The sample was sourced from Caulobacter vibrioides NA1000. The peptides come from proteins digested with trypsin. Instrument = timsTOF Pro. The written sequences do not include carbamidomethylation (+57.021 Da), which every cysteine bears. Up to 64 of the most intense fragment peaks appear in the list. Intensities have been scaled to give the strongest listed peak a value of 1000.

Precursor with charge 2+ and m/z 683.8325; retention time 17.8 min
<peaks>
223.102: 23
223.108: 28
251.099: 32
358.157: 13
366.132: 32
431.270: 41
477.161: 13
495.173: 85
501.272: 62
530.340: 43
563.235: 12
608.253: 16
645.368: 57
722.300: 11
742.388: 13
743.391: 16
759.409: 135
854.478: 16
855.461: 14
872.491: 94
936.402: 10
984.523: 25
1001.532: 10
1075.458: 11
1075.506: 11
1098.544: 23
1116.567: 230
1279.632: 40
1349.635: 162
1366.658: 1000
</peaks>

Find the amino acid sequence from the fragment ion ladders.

Taking the precursor at m/z 683.8325 with its charge of 2+, we get a neutral mass of 1365.650 Da.

Starting from water plus a proton (19.018), the y series reads from the C-terminus:
y? 431.270: +412.252 = unidentified residues
y? 530.340: +99.070 = V
y? 645.368: +115.028 = D
y? 759.409: +114.041 = N
y? 872.491: +113.082 = L/I
y? 1001.532: +129.041 = E
y? 1116.567: +115.035 = D
y? 1279.632: +163.065 = Y
Subtracting the last y ion from MH+: 87.03 = S

Starting from a proton (1.007), the b series reads from the N-terminus:
b2 251.099: +250.092 = a gap that could be S + Y
b3 366.132: +115.033 = D
b4 495.173: +129.041 = E
b5 608.253: +113.080 = L/I
b6 722.300: +114.047 = N
b8 936.402: +214.102 = a gap that could be D + V
What remains between the final b ion and the whole peptide (MH+, less water)? 412.25 = unidentified residues

These singly charged ions give only part of the sequence: SYDELNDV<gap 412.252>. Any L could be I.

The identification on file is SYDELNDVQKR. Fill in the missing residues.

412.252 = QKR (calculated 412.255)
Total: 1365.652 Da calculated, 1365.650 Da from the precursor.

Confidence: 99%
Annotated peaks: y3 at 431.270 | y4 at 530.340 | y5 at 645.368 | y6 at 759.409 | y7 at 872.491 | y8 at 1001.532 | y8++ at 501.272 | y9 at 1116.567 | y10 at 1279.632 | b2 at 251.099 | b3 at 366.132 | b4 at 495.173 | b5 at 608.253 | b6 at 722.300 | b8 at 936.402 | y6-NH3 at 742.388 | y7-H2O at 854.478 | y7-NH3 at 855.461 | y8-NH3 at 984.523 | y9-H2O at 1098.544 | b4-H2O at 477.161 | a2 at 223.108 | p at 1366.658